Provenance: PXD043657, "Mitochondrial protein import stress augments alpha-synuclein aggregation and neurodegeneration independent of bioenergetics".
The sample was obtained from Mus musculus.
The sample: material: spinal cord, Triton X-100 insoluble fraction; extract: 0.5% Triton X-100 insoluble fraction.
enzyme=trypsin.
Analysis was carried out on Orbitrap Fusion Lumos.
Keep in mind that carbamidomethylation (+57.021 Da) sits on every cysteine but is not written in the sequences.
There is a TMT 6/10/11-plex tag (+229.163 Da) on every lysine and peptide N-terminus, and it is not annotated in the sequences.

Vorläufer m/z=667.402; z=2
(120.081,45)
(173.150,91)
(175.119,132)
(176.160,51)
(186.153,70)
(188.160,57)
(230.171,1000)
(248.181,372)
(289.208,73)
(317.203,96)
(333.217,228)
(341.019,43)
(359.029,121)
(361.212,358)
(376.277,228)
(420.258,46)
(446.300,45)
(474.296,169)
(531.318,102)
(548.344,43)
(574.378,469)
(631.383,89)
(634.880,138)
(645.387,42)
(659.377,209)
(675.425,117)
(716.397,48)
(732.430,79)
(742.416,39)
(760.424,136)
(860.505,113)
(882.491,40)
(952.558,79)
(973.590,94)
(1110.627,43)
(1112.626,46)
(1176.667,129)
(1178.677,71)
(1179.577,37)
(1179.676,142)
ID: MLGQTPTK
Match probability: 99%
Modifications: only the fixed ones; Calculated mass: 1332.7841 Da; Share of listed intensity explained: 63%; Cleavages seen: 6 of 7; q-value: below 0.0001; Protein's organism: Mus musculus; Order taken from the database: P6-T7
Interpreted peaks: 376.28 y1, 574.38 y3, 675.43 y4, 860.51 y6, 973.59 y7, 361.21 b1, 474.30 b2, 531.32 b3, 659.38 b4, 760.42 b5, 742.42 b5-H2O, 333.22 a1, 446.30 a2, 631.38 a4, 732.43 a5, 230.17 tag ion